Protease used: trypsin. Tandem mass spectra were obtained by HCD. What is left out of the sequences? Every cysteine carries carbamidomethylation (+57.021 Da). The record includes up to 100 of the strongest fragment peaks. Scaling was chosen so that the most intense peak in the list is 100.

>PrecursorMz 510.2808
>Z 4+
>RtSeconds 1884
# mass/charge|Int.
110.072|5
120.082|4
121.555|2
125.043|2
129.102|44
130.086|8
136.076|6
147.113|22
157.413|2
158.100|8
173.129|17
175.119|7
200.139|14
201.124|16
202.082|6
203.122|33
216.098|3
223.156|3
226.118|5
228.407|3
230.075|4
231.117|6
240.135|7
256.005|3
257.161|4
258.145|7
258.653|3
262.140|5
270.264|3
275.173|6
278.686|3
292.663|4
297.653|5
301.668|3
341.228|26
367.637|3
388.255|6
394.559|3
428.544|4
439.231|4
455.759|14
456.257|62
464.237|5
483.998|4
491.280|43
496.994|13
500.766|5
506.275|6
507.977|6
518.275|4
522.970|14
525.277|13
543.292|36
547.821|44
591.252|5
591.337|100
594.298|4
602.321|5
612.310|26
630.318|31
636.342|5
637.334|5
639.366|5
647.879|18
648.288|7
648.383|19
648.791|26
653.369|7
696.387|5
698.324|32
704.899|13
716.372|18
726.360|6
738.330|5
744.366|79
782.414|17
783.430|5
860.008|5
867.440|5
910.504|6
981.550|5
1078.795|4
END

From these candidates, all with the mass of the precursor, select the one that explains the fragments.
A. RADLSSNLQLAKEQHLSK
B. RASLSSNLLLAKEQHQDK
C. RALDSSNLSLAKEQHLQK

C
b and y ion matches: 10 for A, 5 for B and 19 for C.

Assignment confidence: 0.99
Fragment annotation:
591.337: y10 2+
744.366: b7
456.257: b4
547.821: y9 2+
129.102: y1-H2O
491.280: y8 2+
543.292: b5
630.318: b6
341.228: b3
612.310: b6-H2O
147.113: y1
648.383: y11 2+ 13C
647.879: y11 2+
716.372: a7
782.414: y6
173.129: internal LS-CO
201.124: internal LS
455.759: y7 2+
200.139: internal AK
525.277: b5-H2O
704.899: y12 2+
130.086: y1-NH3
258.145: y2-NH3
653.369: y5
202.082: internal SN
275.173: y2
726.360: b7-H2O
910.504: y7
388.255: y3
981.550: y8
464.237: b9-NH3 2+
636.342: y5-NH3
639.366: y11-NH3 2+
696.387: y12-NH3 2+
783.430: y14-NH3 2+
110.072: imm H
439.231: b4-NH3
257.161: y2-H2O
394.559: y10 3+